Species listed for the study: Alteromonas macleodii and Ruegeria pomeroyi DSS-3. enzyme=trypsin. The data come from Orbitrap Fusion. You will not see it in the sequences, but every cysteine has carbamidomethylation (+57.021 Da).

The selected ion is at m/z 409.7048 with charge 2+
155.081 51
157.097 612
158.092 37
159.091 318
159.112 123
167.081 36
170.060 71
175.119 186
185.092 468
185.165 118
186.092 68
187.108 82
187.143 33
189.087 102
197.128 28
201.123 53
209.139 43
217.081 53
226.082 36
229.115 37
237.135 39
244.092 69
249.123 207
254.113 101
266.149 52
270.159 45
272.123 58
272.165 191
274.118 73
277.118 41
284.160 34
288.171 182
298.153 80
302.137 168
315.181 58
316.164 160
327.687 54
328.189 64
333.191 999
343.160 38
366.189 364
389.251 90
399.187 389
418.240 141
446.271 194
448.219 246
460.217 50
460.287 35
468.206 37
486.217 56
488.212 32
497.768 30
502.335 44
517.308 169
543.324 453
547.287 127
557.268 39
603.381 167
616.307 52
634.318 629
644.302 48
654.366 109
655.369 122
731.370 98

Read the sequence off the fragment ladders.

The 2+ precursor ion, m/z 409.7048, has neutral mass 817.395 Da.

For the y series, read from the C-terminus and start from water plus a proton (19.018):
y2 333.191: +314.173 = perhaps K + W (order unknown)
y3 448.219: +115.028 = D
y4 547.287: +99.068 = V
y5 634.318: +87.031 = S
y6 731.370: +97.052 = P
Whole peptide (MH+) minus the last y ion: 87.03 = S

b-ion ladder, read starting at the N-terminus, from a single proton (1.007):
b2 185.092: +184.085 = perhaps P + S (order unknown)
b3 272.123: +87.031 = S
b5 486.217: +214.094 = perhaps D + V (order unknown)
Between the last b ion and the whole peptide (MH+ - H2O): 314.17 = perhaps K + W (order unknown)

Together the steps give SPSVD{314.173}, with each open stretch written as its mass.

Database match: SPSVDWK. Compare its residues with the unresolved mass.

314.173 = WK (calculated 314.174)
Its calculated mass is 817.397 Da, and the precursor gives 817.395.

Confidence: very strong, 99%
Fragment ions: 333.191 [y2], 448.219 [y3], 547.287 [y4], 634.318 [y5], 731.370 [y6], 366.189 [y6(2+)], 185.092 [b2], 272.123 [b3], 486.217 [b5], 315.181 [y2-H2O], 316.164 [y2-NH3], 616.307 [y5-H2O], 167.081 [b2-H2O], 254.113 [b3-H2O], 468.206 [b5-H2O], 157.097 [a2], 159.112 [int. SV-CO], 187.108 [int. SV], 266.149 [int. PSV-H2O], 284.160 [int. PSV], 302.137 [int. SVD], 399.187 [int. PSVD], 488.212 [int. SVDW], 159.091 [immonium W]